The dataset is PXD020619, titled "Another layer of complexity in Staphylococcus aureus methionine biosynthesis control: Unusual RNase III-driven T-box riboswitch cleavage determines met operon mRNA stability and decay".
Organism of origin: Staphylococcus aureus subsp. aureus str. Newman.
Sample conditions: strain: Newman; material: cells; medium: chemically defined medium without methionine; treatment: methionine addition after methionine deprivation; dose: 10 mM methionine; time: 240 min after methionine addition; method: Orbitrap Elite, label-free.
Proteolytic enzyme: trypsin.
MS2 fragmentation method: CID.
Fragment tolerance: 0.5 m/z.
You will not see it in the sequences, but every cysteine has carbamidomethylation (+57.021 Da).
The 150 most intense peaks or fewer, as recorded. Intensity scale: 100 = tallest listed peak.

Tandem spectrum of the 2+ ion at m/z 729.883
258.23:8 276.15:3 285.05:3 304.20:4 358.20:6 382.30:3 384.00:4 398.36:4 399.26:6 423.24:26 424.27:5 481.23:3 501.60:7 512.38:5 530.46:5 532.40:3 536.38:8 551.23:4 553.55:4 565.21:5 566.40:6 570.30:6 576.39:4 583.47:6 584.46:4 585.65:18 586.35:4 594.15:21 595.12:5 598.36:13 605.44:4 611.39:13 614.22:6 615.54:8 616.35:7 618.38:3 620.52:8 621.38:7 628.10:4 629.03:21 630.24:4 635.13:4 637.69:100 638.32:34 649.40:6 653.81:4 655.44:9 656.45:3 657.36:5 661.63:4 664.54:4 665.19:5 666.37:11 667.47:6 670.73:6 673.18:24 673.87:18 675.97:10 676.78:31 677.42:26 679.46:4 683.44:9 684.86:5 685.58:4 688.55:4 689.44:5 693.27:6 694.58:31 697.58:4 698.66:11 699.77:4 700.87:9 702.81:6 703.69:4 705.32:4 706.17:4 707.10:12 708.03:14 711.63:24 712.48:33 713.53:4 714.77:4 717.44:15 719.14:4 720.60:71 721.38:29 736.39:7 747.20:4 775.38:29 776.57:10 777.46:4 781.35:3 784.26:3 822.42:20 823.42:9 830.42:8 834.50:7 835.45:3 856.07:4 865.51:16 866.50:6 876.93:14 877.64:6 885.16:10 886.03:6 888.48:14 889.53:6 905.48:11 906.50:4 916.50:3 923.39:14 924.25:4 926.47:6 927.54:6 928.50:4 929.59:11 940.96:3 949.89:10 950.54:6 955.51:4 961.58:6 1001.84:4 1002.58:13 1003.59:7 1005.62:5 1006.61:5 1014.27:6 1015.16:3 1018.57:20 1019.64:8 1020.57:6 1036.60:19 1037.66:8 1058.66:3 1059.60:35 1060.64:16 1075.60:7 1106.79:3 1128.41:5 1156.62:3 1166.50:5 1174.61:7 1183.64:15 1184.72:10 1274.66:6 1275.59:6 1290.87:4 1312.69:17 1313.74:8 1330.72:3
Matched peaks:
276.15  y2
423.24  y3
536.38  y4
736.39  y6
865.51  y7
1002.58  y8
1059.60  y9
1274.66  y11
637.69  y11^2+
822.42  b8
923.39  b9
1036.60  b10
1183.64  b11
1312.69  b12
258.23  y2-18
382.30  b4-18
576.39  b6-18
705.32  b7-18
905.48  b9-18
1018.57  b10-18
720.60  precursor-18^2+
424.27  y3 isotope
823.42  b8 isotope
866.50  y7 isotope
924.25  b9 isotope
1003.59  y8 isotope
1019.64  b10-18 isotope
1037.66  b10 isotope
1060.64  y9 isotope
1184.72  b11 isotope
1313.74  b12 isotope
Leading candidate: IASQGHEVTIFEK (99%)
Modifications: none | Formula: C65H103N17O21 | Theoretical neutral mass: 1457.7514 Da | Explained intensity: 34% | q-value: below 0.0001 | Source protein: 4,4'-diapophytoene desaturase (4,4'-diaponeurosporene-forming) (crtN, O07855) | Protein positions: 19-31 | Organism: Staphylococcus aureus | Residues whose order the peaks leave open: I1-A2, S3-Q4